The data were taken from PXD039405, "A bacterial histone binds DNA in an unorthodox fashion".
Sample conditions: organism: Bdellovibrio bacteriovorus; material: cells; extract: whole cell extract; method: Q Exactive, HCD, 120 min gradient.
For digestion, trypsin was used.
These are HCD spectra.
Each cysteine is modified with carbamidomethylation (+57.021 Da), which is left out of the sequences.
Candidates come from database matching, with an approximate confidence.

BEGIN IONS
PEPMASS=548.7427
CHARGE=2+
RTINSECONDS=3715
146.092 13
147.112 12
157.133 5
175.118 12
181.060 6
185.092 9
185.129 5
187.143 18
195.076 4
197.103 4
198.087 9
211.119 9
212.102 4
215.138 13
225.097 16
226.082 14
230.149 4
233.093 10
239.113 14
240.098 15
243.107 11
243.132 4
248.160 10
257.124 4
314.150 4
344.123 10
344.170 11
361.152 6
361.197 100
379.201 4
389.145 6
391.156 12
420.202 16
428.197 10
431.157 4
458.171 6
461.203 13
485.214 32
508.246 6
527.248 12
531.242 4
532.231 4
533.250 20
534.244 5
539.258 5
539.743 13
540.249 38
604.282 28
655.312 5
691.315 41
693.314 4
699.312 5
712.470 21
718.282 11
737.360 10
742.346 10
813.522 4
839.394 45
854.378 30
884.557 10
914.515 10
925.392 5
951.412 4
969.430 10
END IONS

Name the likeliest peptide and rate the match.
{"QNYSAGDWR": "99%"}

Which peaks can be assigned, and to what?
y1 at 175.118, b2-H2O at 225.097, b2-NH3 at 226.082, b2 at 243.107, y2-NH3 at 344.170, y2 at 361.197, b3-NH3 at 389.145, y4 at 533.250, y5 at 604.282, y6 at 691.315, b7-H2O at 718.282, y7 at 854.378
Looks chimeric with: QQPSFEMTK (2+), giving y1 at 147.112, y2 at 248.160, b2 at 257.124, y3 at 379.201, y4 at 508.246, y5 at 655.312, y6 at 742.346, y7 at 839.394